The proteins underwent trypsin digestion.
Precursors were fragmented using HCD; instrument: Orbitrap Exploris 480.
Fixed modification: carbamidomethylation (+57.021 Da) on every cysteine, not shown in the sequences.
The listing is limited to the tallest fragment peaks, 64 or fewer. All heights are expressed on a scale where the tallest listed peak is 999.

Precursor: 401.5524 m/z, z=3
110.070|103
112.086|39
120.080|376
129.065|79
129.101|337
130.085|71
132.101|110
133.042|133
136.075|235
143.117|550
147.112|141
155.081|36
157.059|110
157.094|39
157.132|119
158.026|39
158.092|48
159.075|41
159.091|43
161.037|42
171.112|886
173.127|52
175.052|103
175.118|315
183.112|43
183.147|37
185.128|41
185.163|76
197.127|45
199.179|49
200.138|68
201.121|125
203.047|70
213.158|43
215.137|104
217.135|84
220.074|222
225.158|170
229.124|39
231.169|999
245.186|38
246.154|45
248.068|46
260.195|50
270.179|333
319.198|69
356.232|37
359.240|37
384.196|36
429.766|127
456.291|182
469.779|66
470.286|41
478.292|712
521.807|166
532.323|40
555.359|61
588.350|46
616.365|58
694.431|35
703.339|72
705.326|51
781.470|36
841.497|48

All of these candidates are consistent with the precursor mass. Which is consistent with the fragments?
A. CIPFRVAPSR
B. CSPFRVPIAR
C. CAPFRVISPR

Option B, CSPFRVPIAR.

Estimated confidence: almost certain, 99%
Annotation: {"y1": 175.118, "y2": 246.154, "y3": 359.240, "y4": 456.291, "y5": 555.359, "y6^2": 356.232, "y7^2": 429.766, "y8^2": 478.292, "y8^3": 319.198, "y9^2": 521.807, "b2": 248.068, "y1-NH3": 158.092, "y6-NH3": 694.431, "y7-NH3": 841.497, "y8-NH3^2": 469.779, "a1": 133.042, "a2": 220.074, "imm(R-NH3)": 112.086, "imm(F)": 120.080}